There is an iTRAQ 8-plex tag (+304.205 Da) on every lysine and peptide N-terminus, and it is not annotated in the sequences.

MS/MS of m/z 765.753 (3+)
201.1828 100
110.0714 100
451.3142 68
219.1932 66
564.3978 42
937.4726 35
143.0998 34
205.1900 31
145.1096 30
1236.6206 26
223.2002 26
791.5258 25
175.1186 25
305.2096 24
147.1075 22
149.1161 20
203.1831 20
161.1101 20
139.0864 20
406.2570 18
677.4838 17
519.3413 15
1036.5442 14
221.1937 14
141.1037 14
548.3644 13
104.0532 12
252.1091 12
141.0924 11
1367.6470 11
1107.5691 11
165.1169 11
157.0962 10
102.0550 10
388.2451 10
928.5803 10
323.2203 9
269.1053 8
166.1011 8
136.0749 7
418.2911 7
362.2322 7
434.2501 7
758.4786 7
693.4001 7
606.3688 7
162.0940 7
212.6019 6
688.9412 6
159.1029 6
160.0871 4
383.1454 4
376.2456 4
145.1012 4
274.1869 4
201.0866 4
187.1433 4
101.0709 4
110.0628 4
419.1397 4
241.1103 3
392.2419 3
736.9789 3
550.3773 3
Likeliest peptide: TISSEDVAEMHNILK
Confidence in the match: 99%
Elemental formula: C85[13C]14H167N25[15N]2O32S | Matched intensity: 42% | Backbone bonds with an ion: 13 of 14 | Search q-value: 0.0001 | Neutral mass: 2294.237 Da | Residues whose order the peaks leave open: E5-D6
Explained peaks: 451.3142 y1, 564.3978 y2, 677.4838 y3, 791.5258 y4, 928.5803 y5, 406.2570 b1, 519.3413 b2, 606.3688 b3, 693.4001 b4, 937.4726 b6, 1036.5442 b7, 1107.5691 b8, 1236.6206 b9, 1367.6470 b10, 274.1869 y2-NH3++, 383.1454 internal MHN, 419.1397 internal SSED, 102.0550 imm. E, 104.0532 imm. M, 110.0714 imm. H, 305.2096 whole tag

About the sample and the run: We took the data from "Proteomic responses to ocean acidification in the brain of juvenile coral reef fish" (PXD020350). The origin of the sample is Acanthochromis polyacanthus. The proteins had been digested by trypsin. MS instrument: Q Exactive HF.